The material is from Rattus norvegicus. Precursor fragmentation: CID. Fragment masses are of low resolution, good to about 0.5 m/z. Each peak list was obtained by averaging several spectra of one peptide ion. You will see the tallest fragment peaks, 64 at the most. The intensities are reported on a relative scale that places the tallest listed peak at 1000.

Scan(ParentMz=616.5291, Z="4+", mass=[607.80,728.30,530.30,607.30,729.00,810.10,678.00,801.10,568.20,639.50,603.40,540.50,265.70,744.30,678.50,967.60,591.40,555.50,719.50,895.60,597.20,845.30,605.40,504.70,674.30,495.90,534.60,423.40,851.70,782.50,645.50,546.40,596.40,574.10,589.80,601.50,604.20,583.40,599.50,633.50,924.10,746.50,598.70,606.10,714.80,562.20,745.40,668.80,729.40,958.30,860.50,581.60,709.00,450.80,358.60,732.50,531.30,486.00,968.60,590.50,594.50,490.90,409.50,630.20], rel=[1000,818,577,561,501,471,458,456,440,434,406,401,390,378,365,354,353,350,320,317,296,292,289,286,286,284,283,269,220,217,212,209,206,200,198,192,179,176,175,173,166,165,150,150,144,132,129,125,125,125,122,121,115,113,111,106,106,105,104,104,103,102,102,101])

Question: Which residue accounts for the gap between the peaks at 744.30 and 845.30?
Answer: The separation is 101.00, consistent with threonine (T) at residue mass 101.05.

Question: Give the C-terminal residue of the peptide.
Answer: Arginine, symbol R.

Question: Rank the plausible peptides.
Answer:
#1 DDREDITYTYKYPEGSPEER [99%]

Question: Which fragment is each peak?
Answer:
y4	530.30
y4²⁺	265.70
y6	674.30
y8²⁺	450.80
y10²⁺	596.40
y11²⁺	678.00
y12²⁺	728.30
y13²⁺	810.10
y13³⁺	540.50
y14²⁺	860.50
b6	744.30
b7	845.30
b7²⁺	423.40
b8²⁺	504.70
b9²⁺	555.50
b12²⁺	782.50
b14²⁺	895.60
b15²⁺	924.10
b16²⁺	967.60
y4 M+1	531.30
b6 M+1	745.40

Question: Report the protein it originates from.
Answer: Protein-glutamine gamma-glutamyltransferase 2 (Tgm2, Q9WVJ6), residues 434 to 453.

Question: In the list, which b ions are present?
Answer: b6, b7, b8, b9, b12, b14, b15 and b16.

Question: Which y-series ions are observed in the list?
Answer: y4, y6, y8, y10, y11, y12, y13 and y14.